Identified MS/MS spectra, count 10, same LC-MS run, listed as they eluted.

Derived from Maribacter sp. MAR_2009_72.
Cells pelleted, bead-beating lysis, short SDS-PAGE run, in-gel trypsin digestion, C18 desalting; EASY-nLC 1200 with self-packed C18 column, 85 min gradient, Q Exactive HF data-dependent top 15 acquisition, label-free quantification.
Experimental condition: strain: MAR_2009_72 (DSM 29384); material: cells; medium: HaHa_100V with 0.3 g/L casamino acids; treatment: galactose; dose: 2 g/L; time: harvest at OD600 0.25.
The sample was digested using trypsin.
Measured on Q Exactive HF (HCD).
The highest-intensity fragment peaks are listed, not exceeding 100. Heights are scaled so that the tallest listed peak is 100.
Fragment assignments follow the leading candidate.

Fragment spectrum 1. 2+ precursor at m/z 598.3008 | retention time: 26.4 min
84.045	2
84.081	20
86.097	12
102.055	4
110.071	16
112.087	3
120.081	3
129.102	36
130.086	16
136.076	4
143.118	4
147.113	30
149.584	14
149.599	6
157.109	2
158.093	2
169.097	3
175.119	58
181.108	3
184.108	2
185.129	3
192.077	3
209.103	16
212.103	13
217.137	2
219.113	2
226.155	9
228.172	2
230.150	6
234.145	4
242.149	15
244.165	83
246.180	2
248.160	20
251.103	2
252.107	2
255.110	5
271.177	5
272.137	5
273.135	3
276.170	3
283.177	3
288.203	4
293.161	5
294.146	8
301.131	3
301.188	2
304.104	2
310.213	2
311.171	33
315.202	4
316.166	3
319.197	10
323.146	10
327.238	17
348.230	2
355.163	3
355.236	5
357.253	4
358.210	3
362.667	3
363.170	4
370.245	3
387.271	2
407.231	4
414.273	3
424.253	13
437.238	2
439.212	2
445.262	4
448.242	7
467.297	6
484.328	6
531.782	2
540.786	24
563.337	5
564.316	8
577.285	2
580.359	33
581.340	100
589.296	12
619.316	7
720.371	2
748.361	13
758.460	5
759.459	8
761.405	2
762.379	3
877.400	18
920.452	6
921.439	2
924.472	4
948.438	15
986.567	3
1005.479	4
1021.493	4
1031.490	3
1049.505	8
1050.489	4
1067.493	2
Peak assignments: 147.113: y1, 248.160: y2, 319.197: y3, 448.242: y4, 577.285: y5, 761.405: y7, 924.472: y8, 540.786: y9 2+, 272.137: b2, 619.316: b5, 748.361: b6, 877.400: b7, 439.212: b7 2+, 948.438: b8, 1049.505: b9, 129.102: y1-H2O, 130.086: y1-NH3, 230.150: y2-H2O, 301.188: y3-H2O, 531.782: y9-H2O 2+, 255.110: b2-NH3, 1031.490: b9-H2O, 720.371: a6, 920.452: a8, 1021.493: a9, 589.296: p-H2O 2+, 84.045: immonium E-H2O, 84.081: immonium K-NH3, 86.097: immonium L/I, 102.055: immonium E, 112.087: immonium R-NH3, 136.076: immonium Y
Plausible peptides:
1. DRYAIEEATK, 0.99
Elemental formula: C51H82N14O19
Calculated mass: 1194.5881 Da
Error: -0.9 ppm

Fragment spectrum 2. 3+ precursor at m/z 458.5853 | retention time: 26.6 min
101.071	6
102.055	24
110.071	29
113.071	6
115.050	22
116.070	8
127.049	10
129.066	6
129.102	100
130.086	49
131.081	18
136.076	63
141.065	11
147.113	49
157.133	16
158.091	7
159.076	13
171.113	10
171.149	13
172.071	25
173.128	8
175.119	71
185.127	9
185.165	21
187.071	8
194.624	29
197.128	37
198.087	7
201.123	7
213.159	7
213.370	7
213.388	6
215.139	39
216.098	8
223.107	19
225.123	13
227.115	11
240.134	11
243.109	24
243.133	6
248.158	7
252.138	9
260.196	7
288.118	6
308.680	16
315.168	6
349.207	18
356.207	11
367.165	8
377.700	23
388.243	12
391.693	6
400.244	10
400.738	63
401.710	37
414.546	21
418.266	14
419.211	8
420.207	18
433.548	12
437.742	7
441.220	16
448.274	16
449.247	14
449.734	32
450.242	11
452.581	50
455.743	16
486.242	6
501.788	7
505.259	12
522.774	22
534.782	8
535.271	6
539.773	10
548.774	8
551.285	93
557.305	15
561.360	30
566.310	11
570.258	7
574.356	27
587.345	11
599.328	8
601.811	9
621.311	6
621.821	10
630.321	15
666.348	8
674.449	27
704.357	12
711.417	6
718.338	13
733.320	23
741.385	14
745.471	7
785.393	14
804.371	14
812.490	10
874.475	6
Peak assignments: 147.113: y1, 260.196: y2, 418.266: y4, 574.356: y6, 711.417: y7, 356.207: y7 2+, 874.475: y8, 437.742: y8 2+, 501.788: y9 2+, 566.310: y10 2+, 243.133: b2, 129.102: y1-H2O, 130.086: y1-NH3, 201.123: y4-NH3 2+, 557.305: y10-H2O 2+, 225.123: b2-H2O, 391.693: b6-H2O 2+, 420.207: b7-H2O 2+, 505.259: b9-H2O 2+, 548.774: b10-H2O 2+, 102.055: a1, 215.139: a2, 452.581: p-H2O 3+, 315.168: int. GVAS, 486.242: int. KYHG, 110.071: immonium H, 136.076: immonium Y
Plausible peptides:
1. ELEKYHGVASLK, 0.99
Elemental formula: C62H100N16O19
Calculated mass: 1372.7351 Da
Error: -0.7 ppm

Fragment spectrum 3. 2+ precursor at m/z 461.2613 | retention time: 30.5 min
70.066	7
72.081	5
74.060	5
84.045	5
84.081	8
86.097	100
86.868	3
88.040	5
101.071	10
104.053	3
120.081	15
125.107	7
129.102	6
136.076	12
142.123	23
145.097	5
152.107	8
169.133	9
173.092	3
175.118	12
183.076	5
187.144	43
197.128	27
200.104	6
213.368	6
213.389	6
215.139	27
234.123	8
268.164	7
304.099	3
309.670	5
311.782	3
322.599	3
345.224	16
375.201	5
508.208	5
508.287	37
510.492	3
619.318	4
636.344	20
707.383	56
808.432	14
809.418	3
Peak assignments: 175.118: y1, 345.224: y3, 508.287: y4, 636.344: y5, 707.383: y6, 808.432: y7, 215.139: b2, 619.318: y5-NH3, 197.128: b2-H2O, 268.164: b3-H2O, 187.144: a2, 145.097: int. TA-CO, 173.092: int. TA, 200.104: int. AQ, 74.060: immonium T, 84.045: immonium Q-NH3, 86.097: immonium L/I, 101.071: immonium Q, 136.076: immonium Y
Plausible peptides:
1. LTAQYGLR, 0.99
Elemental formula: C41H68N12O12
Calculated mass: 920.5080 Da
Error: +0.1 ppm

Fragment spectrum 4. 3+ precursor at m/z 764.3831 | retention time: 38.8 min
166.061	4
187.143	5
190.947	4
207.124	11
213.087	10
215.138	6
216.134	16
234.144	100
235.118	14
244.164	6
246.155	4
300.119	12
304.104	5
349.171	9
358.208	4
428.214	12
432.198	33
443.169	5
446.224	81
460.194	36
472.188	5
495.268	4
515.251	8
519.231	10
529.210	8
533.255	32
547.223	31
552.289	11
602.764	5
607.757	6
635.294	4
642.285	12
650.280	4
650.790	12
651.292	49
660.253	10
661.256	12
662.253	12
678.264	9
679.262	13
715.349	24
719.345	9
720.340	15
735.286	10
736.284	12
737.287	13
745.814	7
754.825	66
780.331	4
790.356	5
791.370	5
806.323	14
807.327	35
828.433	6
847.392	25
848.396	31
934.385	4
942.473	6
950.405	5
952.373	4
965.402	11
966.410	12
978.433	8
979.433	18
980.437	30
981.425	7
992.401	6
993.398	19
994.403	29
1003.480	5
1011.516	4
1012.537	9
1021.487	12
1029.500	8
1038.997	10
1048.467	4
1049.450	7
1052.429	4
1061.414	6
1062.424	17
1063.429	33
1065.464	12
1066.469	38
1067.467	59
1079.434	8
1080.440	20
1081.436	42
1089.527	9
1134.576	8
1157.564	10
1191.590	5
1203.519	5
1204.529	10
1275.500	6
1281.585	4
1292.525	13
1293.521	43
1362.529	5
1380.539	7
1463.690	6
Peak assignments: 244.164: y2, 358.208: y3, 495.268: y4, 552.289: y5, 715.349: y6, 828.433: y7, 942.473: y8, 1029.500: y9, 515.251: y9 2+, 1157.564: y11, 1038.997: y19 2+, 1089.527: y20 2+, 215.138: b2, 1021.487: b9, 1134.576: b10, 1191.590: b11, 1463.690: b14, 1003.480: b9-H2O, 187.143: a2
Plausible peptides:
1. ITGVDREYSIGASNIYGHNPK, 0.90
Elemental formula: C100H155N29O33
Calculated mass: 2290.1342 Da
Error: -2.9 ppm

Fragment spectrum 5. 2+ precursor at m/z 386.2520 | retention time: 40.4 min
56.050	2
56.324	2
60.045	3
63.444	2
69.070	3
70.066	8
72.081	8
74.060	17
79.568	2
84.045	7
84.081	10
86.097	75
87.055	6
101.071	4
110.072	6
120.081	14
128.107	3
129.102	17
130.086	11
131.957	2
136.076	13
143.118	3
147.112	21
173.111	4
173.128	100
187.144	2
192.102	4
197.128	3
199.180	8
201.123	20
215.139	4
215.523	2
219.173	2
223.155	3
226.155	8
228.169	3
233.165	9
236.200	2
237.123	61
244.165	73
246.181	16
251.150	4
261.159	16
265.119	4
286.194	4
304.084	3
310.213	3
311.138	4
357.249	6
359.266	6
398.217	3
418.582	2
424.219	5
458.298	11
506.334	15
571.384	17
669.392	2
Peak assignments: 147.112: y1, 244.165: y2, 357.249: y3, 458.298: y4, 571.384: y5, 286.194: y5 2+, 201.123: b2, 129.102: y1-H2O, 130.086: y1-NH3, 226.155: y2-H2O, 60.045: a1, 173.128: a2, 187.144: int. IT-CO, 197.128: int. IT-H2O, 215.139: int. IT, 70.066: immonium P, 74.060: immonium T, 84.081: immonium K-NH3, 86.097: immonium L/I
Plausible peptides:
1. SLITIPK, 0.99
Elemental formula: C36H66N8O10
Calculated mass: 770.4902 Da
Error: -1.0 ppm

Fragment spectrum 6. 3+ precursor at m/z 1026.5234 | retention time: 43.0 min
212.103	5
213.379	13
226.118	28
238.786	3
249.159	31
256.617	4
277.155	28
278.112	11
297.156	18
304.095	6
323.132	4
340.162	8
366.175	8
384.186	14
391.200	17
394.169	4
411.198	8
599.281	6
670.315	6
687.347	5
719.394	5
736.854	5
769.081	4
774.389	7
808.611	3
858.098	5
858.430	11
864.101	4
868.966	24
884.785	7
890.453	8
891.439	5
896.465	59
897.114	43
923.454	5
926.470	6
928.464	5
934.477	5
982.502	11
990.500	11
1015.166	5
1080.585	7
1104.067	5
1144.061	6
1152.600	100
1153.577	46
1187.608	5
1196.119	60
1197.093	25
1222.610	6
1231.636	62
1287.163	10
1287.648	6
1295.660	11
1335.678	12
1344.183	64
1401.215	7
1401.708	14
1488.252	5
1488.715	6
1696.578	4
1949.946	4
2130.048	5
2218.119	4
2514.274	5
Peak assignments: 1080.585: y9, 868.966: y14 2+, 926.470: y15 2+, 990.500: y16 2+, 1104.067: y18 2+, 1152.600: y19 2+, 1196.119: y20 2+, 1231.636: y21 2+, 1295.660: y22 2+, 1344.183: y23 2+, 896.465: y23 3+, 1401.215: y24 2+, 934.477: y24 3+, 277.155: b2, 391.200: b3, 687.347: b6, 774.389: b7, 1187.608: y20-NH3 2+, 1222.610: y21-H2O 2+, 1287.163: y22-NH3 2+, 1335.678: y23-NH3 2+, 599.281: b5-NH3, 670.315: b6-NH3, 249.159: a2, 212.103: int. NP, 226.118: int. PQ, 278.112: int. YN, 297.156: int. PQA, 340.162: int. NPQ, 384.186: int. PQAS, 411.198: int. NPQA, 1401.708: y24 2+ isotope
Plausible peptides:
1. LYNPQASPNIQDYHTVRPIPQNQIDR, 0.90
Elemental formula: C135H209N41O42
Calculated mass: 3076.5479 Da
Error: +0.2 ppm

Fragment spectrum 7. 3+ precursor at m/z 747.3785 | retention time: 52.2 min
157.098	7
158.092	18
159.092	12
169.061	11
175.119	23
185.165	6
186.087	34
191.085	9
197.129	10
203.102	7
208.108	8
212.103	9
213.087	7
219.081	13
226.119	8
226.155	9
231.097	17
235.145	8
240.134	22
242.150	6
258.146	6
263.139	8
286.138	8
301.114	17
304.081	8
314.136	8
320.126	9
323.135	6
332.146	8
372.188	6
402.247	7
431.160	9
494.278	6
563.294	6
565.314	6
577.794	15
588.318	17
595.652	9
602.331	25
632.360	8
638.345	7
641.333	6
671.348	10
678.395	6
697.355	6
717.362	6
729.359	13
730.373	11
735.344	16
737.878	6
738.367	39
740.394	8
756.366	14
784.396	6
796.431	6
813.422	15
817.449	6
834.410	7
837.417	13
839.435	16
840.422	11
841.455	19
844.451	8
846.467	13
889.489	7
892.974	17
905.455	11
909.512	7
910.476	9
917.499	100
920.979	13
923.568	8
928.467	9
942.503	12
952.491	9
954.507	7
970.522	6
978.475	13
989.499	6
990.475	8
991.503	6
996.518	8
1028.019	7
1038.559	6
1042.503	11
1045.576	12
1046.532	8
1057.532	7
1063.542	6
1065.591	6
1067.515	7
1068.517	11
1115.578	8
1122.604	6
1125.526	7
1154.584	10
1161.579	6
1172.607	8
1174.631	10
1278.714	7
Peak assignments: 175.119: y1, 402.247: y3, 588.318: y5, 735.344: y6, 834.410: y7, 905.455: y8, 1115.578: y10, 1172.607: y11, 740.394: y14 2+, 839.435: y16 2+, 920.979: y17 2+, 970.522: y18 2+, 1028.019: y19 2+, 1063.542: y20 2+, 186.087: b2, 301.114: b3, 1068.517: b10, 1125.526: b11, 671.348: y6-CH4SO, 841.455: y8-CH4SO, 1154.584: y11-H2O, 577.794: y11-H2O 2+, 1278.714: y13-CH4SO, 169.061: b2-NH3, 158.092: a2, 286.138: int. ADV, 563.294: int. PTHGLG
Plausible peptides:
1. NADVYPTHGLGPIAVM[Oxidation]ADINR, 0.99
Elemental formula: C97H154N28O31S
Calculated mass: 2239.1056 Da
Error: +3.6 ppm

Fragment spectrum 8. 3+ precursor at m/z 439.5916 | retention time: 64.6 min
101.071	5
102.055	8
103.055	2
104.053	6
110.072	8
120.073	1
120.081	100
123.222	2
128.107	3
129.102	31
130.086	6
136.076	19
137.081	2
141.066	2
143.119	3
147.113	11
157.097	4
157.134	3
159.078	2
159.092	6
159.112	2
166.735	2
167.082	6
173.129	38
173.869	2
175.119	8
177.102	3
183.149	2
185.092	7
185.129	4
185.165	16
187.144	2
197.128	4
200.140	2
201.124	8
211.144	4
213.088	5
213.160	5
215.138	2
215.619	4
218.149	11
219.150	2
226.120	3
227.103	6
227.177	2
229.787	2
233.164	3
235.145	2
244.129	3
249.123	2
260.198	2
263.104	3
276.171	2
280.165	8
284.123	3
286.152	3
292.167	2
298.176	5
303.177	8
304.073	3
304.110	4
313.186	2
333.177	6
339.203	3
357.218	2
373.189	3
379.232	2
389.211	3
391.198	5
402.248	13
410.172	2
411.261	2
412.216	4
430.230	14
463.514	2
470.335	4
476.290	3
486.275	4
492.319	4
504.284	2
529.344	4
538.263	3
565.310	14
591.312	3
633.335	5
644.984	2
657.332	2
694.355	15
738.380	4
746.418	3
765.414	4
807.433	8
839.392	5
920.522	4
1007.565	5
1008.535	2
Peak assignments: 175.119: y1, 303.177: y2, 402.248: y3, 565.310: y4, 694.355: y5, 807.433: y6, 920.522: y7, 1007.565: y8, 504.284: y8 2+, 213.160: b2, 286.152: y2-NH3, 379.232: b4-H2O, 492.319: b5-H2O, 185.165: a2, 280.165: int. LPS-H2O, 298.176: int. LPS, 391.198: int. YVQ, 411.261: int. LPSL, 101.071: immonium Q, 102.055: immonium E, 136.076: immonium Y, 137.081: immonium Y isotope
Plausible peptides:
1. VLPSLLEYVQR, 0.99
Elemental formula: C61H101N15O17
Calculated mass: 1315.7500 Da
Error: +2.3 ppm

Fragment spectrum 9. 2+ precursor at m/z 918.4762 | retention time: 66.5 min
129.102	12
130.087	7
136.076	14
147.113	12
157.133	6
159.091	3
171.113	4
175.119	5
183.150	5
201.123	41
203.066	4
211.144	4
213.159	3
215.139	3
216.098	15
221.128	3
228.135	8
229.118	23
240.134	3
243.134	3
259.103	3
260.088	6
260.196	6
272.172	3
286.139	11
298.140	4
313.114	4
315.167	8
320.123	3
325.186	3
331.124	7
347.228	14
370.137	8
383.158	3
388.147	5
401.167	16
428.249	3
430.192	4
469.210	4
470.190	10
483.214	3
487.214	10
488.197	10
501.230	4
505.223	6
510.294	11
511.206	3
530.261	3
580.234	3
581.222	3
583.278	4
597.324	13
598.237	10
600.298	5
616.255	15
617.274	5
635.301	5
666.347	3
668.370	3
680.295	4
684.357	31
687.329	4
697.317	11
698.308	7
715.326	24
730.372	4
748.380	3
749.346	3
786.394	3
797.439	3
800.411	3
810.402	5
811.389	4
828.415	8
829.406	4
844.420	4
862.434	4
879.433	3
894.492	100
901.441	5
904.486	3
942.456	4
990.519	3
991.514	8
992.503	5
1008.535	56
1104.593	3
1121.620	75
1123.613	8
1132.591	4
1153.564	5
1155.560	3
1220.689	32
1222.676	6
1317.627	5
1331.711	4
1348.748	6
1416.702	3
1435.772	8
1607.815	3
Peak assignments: 147.113: y1, 260.196: y2, 347.228: y3, 510.294: y4, 597.324: y5, 684.357: y6, 797.439: y7, 894.492: y8, 1008.535: y9, 1121.620: y10, 1220.689: y11, 1348.748: y12, 1435.772: y13, 1607.815: y15, 229.118: b2, 286.139: b3, 401.167: b4, 488.197: b5, 616.255: b6, 715.326: b7, 828.415: b8, 942.456: b9, 129.102: y1-H2O, 130.087: y1-NH3, 666.347: y6-H2O, 990.519: y9-H2O, 991.514: y9-NH3, 1104.593: y10-NH3, 1331.711: y12-NH3, 383.158: b4-H2O, 470.190: b5-H2O, 697.317: b7-H2O, 810.402: b8-H2O, 811.389: b8-NH3, 201.123: a2, 687.329: a7, 800.411: a8, 171.113: int. LG, 183.150: int. PI-CO, 203.066: int. DS, 211.144: int. PI, 213.159: int. VL, 216.098: int. SQ, 228.135: int. QV, 260.088: int. GDS, 313.114: int. DSQ-H2O, 315.167: int. SQV, 325.186: int. LNP, 331.124: int. DSQ, 388.147: int. GDSQ, 428.249: int. SQVL, 430.192: int. DSQV, 635.301: int. PISSYS, 136.076: immonium Y
Plausible peptides:
1. DLGDSQVLNPISSYSIK, 0.99
Elemental formula: C80H130N20O29
Calculated mass: 1834.9313 Da
Error: +3.6 ppm

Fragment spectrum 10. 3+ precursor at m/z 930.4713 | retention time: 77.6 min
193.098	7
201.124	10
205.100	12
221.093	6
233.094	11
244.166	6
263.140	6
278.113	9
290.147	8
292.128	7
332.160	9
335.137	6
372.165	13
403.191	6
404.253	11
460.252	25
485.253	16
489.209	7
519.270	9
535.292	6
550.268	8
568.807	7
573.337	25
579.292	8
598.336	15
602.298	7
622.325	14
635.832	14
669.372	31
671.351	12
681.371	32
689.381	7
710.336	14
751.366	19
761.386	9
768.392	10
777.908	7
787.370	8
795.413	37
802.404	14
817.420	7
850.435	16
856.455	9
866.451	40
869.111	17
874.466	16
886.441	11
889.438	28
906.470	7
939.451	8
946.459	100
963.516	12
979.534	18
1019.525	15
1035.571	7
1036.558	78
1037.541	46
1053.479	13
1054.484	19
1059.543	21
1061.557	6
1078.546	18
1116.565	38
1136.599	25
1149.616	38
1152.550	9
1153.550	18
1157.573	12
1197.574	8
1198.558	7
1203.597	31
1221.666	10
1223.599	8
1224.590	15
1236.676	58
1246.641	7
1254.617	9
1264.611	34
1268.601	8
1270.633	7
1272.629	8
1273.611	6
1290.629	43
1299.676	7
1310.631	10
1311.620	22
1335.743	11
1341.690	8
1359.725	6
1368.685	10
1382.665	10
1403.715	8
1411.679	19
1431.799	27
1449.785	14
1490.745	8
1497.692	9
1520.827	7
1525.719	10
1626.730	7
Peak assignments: 290.147: y2, 460.252: y4, 573.337: y5, 802.404: y7, 889.438: y8, 946.459: y9, 1059.543: y10, 1116.565: y11, 1203.597: y12, 602.298: y12 2+, 1290.629: y13, 1403.715: y14, 1490.745: y15, 761.386: b6, 874.466: b7, 1037.541: b8, 519.270: b8 2+, 1136.599: b9, 568.807: b9 2+, 550.268: y11-NH3 2+, 1272.629: y13-H2O, 1273.611: y13-NH3, 856.455: b7-H2O, 1019.525: b8-H2O, 1368.685: b11-H2O
Plausible peptides:
1. ELNKEFLYVYSLSSGIGSNDIGLDR, 0.99
Elemental formula: C124H193N31O42
Calculated mass: 2788.3919 Da
Error: +0.0 ppm